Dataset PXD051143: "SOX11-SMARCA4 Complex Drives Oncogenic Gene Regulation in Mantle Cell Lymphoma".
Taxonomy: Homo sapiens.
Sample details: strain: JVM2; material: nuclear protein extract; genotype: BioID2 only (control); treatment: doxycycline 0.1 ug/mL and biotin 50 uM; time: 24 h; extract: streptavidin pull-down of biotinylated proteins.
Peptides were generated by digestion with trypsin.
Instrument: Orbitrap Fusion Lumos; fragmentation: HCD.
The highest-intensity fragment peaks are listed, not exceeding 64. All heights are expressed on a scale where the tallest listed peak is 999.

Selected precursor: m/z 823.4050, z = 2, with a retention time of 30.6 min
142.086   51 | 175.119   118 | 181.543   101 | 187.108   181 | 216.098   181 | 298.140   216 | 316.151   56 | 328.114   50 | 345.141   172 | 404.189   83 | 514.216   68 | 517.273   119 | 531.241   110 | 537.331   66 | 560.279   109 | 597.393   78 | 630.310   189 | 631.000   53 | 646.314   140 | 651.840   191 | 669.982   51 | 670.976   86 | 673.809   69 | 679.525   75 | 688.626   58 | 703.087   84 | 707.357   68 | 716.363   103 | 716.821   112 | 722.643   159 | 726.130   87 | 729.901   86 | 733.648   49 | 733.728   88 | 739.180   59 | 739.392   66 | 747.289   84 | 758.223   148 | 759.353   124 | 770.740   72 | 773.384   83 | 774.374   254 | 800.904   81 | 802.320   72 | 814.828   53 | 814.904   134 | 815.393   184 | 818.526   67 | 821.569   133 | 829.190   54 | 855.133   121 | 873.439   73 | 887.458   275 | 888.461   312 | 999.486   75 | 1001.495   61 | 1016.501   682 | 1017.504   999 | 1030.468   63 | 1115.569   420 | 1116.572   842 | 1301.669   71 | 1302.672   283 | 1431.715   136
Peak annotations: 175.119 [y1 +R] | 404.189 [y3 +ND] | 517.273 [y4 +L] | 646.314 [y5 +E] | 774.374 [y6 +Q] | 887.458 [y7 +L] | 1016.501 [y8 +E] | 1115.569 [y9 +V] | 1301.669 [y10 +K(+58.01)] | 216.098 [b2 +TN] | 345.141 [b3 +E] | 531.241 [b4 +K(+58.01)] | 630.310 [b5 +V] | 759.353 [b6 +E] | 328.114 [b3-NH3] | 514.216 [b4-NH3] | 888.461 [y7 isotope]
Rank 1: TNEK(+58.01)VELQELNDR 75%